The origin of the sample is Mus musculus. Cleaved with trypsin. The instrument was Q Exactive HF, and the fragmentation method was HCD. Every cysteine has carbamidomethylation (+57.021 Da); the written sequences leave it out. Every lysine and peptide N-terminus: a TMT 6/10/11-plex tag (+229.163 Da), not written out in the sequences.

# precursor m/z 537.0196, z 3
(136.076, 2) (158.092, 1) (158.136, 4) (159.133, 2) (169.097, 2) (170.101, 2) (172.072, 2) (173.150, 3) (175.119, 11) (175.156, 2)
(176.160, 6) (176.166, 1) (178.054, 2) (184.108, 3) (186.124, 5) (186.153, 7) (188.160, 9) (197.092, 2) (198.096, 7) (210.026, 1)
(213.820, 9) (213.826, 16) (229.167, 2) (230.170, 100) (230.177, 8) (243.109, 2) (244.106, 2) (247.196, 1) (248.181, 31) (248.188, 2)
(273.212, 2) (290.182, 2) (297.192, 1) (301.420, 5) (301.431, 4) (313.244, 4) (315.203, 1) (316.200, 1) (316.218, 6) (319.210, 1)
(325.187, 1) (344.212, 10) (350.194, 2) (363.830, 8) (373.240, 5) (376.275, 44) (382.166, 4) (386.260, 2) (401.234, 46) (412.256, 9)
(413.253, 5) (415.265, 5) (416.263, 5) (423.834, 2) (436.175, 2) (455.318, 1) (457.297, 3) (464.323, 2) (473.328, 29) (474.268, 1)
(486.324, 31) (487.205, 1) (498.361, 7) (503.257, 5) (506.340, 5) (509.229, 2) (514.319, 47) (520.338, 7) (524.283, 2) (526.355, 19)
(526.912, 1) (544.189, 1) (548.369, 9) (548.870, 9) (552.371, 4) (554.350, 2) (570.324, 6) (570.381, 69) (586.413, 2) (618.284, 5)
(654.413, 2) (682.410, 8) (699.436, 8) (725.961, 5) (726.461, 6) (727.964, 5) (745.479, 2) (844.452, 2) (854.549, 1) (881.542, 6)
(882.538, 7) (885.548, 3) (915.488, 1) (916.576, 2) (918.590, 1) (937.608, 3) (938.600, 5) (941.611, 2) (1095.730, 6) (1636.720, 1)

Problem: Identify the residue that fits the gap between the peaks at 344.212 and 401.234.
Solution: The interval measures 57.022 and matches glycine (G), residue mass 57.021.

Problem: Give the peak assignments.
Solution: 376.28 = y1 +K; 473.33 = y2 +P; 570.38 = y3 +P; 464.32 = y4++ +K; 1095.73 = y6 +PA; 548.37 = y6++; 344.21 = b1 +N; 401.23 = b2 +G; 514.32 = b3 +I; 682.41 = b5 +PA; 520.34 = b6++ +K; 455.32 = y2-H2O; 552.37 = y3-H2O; 316.22 = a1; 373.24 = a2; 486.32 = a3; 654.41 = a5; 169.10 = PA internal; 526.36 = PAK internal; 230.17 = whole tag; 548.87 = y6++ isotope

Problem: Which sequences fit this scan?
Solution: NGIPAKPPK [99%]

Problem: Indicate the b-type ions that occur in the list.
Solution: b1, b2, b3, b5 and b6.